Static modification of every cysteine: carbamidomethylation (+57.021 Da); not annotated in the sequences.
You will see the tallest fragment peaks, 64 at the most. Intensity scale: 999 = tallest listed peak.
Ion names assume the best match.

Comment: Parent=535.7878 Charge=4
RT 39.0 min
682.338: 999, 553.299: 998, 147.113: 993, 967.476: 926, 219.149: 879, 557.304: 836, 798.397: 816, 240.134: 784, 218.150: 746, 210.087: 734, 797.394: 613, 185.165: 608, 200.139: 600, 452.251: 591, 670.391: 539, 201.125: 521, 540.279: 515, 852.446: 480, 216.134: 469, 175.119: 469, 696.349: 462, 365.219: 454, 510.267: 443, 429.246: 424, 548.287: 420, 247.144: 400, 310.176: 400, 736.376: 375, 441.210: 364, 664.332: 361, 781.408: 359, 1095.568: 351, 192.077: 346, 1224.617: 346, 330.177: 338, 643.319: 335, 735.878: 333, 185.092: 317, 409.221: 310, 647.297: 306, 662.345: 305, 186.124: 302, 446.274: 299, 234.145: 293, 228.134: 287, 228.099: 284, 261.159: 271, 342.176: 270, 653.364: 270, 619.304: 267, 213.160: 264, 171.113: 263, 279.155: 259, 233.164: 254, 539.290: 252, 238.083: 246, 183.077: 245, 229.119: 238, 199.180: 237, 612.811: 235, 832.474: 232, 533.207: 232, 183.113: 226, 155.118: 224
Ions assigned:
- y1+ +K, 147.113
- y2+ +A, 218.150
- y3+ +F, 365.219
- y3++, 183.113
- y4+ +S, 452.251
- y5+ +T, 553.299
- y6+ +E, 682.338
- y7+ +V, 781.408
- y8+ +A, 852.446
- y9+ +D, 967.476
- y10+ +K, 1095.568
- y10++, 548.287
- y11+ +E, 1224.617
- y11++, 612.811
- y12++ +V, 662.345
- y13++ +F, 735.878
- b2+ +SK, 216.134
- b3+ +N, 330.177
- b4+ +V, 429.246
- b5+ +Q, 557.304
- b5++, 279.155
- b6+ +I, 670.391
- y2-H2O+, 200.139
- y2-NH3+, 201.125
- y6-H2O+, 664.332
- b5-H2O+, 539.290
- b5-NH3+, 540.279
- b6-NH3+, 653.364
- internal AV, 171.113
- internal FV-CO, 219.149
- internal VQ, 228.134
- internal VE, 229.119
- internal IF-CO, 233.164
- internal FV, 247.144
- internal IF, 261.159
- internal NVQ, 342.176
- y13++ iso1, 736.376
Assignment: SKNVQIFVEKDAVETSFAK (99%)
Modifications: none
Chemical formula: C96H154N24O31
Precursor mass error: +0.4 ppm
Explained intensity: 62%
Cleavages seen: 17 of 18
Source protein: Photosystem I P700 chlorophyll a apoprotein A1 (psaA, A0T0L9)
Residues: 10-28
Measured neutral mass: 2139.122 Da
Stretches of unproven order: S1-K2

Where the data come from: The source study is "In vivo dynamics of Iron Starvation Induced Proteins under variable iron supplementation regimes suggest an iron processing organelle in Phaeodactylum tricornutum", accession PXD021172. Species of origin: Phaeodactylum tricornutum. Sample conditions: material: cells. Digested with trypsin. Measurements were performed with Q Exactive Plus as the instrument.